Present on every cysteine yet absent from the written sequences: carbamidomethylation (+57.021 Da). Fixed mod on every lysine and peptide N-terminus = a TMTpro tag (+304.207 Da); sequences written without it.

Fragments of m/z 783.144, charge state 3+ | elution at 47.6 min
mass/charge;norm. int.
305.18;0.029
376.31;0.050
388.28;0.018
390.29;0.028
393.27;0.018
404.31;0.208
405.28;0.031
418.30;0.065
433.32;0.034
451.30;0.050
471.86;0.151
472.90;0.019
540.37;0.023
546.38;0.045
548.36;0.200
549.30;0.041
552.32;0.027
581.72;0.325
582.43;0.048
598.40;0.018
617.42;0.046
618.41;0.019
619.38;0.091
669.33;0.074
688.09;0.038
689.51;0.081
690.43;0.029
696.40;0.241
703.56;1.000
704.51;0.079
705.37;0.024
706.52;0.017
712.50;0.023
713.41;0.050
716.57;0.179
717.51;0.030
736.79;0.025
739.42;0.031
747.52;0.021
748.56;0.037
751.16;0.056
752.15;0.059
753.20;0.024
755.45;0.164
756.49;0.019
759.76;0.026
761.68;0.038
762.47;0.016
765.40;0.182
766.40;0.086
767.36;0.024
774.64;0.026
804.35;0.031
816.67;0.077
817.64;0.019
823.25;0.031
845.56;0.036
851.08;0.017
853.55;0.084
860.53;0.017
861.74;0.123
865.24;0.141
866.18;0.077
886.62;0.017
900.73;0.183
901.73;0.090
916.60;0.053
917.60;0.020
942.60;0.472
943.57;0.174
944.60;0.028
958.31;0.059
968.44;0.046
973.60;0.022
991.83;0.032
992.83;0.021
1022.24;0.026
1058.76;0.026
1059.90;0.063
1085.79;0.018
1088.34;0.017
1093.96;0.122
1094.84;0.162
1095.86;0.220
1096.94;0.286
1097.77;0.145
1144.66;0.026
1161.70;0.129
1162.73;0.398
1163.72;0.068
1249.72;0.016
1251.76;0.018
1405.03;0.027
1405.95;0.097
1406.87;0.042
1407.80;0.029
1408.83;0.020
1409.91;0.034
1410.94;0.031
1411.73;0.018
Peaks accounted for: b8^2 (703.56); y6 (942.60); y2 (548.36); b12^2 (900.73); b4 or y8^2 (716.57); y6 13C (943.57); y6^2 (471.86); b11^2 (865.24); b8 (1405.95); y3 (619.38); y10^2 (816.67); y13^2 (958.31); b9^2 (752.15); b6 (916.60); y1 (451.30); b3 (617.42); b2 (546.38); b8 13C (1406.87); y2 13C (549.30); y7^2 (688.09); y4 (748.56); y5 (845.56); b7 (973.60); b6 13C (917.60); b3 13C (618.41)
Candidate sequences: {"QLAVAEGKPPEAPK": 0.99}
Mods: only the fixed ones
Formula: C88[13C]21H182N20[15N]6O29
Monoisotopic mass: 2346.4093 Da
Share of listed intensity explained: 41%
Neutral mass: 2346.410 Da
Order not shown by the fragments: A5-E6

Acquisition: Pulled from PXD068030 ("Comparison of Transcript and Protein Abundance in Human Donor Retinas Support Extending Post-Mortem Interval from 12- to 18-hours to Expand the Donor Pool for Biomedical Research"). The sample was taken from Homo sapiens. The sample: material: retina (macular punch inferior to fovea); mixed in multiplex: post-mortem interval 12 h and 18 h, 7 donors; fraction: high pH fraction 29% acetonitrile. The digest was prepared with trypsin. Peptides were fragmented with CID and the spectra were recorded on Orbitrap Eclipse. Fragments were measured at unit resolution, so match them within 0.5 m/z.